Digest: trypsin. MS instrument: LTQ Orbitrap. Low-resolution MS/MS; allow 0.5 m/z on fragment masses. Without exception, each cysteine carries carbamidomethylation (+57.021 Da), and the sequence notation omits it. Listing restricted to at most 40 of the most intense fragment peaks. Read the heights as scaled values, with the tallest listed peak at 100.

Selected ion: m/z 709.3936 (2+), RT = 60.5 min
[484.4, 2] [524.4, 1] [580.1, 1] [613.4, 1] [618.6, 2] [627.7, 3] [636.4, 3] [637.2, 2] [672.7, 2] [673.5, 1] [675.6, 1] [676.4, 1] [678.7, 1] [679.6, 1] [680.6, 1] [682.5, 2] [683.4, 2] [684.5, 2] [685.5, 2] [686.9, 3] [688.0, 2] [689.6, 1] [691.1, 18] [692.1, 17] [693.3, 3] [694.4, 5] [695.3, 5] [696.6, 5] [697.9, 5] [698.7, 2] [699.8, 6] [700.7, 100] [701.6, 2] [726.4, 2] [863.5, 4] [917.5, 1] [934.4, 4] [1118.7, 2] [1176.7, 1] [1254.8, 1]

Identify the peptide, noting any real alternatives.
QLELAHLEHSLK
Assignment confidence: secure

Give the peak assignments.
863.5 -> y7, 700.7 -> parent-H2O(2+)